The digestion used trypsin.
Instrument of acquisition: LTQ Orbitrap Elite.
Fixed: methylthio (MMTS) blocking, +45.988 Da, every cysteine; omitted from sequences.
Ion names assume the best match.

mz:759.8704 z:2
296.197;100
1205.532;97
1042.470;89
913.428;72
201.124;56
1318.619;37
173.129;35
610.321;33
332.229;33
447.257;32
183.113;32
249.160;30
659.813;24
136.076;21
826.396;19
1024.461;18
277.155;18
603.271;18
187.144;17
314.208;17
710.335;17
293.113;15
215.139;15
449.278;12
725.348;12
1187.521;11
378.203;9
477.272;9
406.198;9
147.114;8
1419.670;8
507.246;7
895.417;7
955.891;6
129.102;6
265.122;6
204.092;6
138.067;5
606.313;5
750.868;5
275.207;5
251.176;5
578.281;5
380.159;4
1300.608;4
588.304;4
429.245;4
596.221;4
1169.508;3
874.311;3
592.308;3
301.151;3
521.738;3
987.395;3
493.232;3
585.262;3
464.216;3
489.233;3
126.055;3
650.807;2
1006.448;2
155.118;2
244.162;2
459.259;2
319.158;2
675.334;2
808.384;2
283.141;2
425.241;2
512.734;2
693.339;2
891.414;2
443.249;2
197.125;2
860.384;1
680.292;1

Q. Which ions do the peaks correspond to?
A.
- y1-H2O, 129.102
- imm. Y, 136.076
- y1, 147.114
- a2, 173.129
- b2-H2O, 183.113
- internal-TL-CO, 187.144
- b2, 201.124
- internal-TL, 215.139
- internal-LY-CO, 249.160
- y2, 275.207
- internal-LY, 277.155
- internal-YE, 293.113
- b3-H2O, 296.197
- internal-N(+0.98)GK, 301.151
- b3, 314.208
- y3, 332.229
- internal-TLY, 378.203
- internal-LYE, 406.198
- y4-H2O, 429.245
- y4, 447.257
- a4, 449.278
- b4-H2O, 459.259
- internal-YN(+0.98)GK, 464.216
- b4, 477.272
- internal-LYES, 493.232
- internal-TLYE, 507.246
- y9-H2O 2+, 512.734
- y9 2+, 521.738
- b5-H2O, 588.304
- y10 2+, 603.271
- b5, 606.313
- y5, 610.321
- y11-H2O 2+, 650.807
- y11 2+, 659.813
- b6-H2O, 675.334
- y12 2+, 710.335
- y6, 725.348
- prec-H2O 2+, 750.868
- y7-H2O, 808.384
- y7, 826.396
- b8-H2O, 891.414
- y8-H2O, 895.417
- y8, 913.428
- y9-H2O, 1024.461
- y9, 1042.470
- b10-H2O, 1169.508
- b10, 1187.521
- y10, 1205.532
- y11-H2O, 1300.608
- y11, 1318.619
- y12, 1419.670

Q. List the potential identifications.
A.
#1 VTLYESTDYN(+0.98)GKK | 99%

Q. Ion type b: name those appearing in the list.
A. b2, b3, b4, b5 and b10.

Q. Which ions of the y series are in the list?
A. y1, y2, y3, y4, y5, y6, y7, y8, y9, y10, y11 and y12.

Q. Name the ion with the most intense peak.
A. Peak m/z 296.197 -> b3-H2O: the first 3 residues (VTL), charge 1+ after loss of water.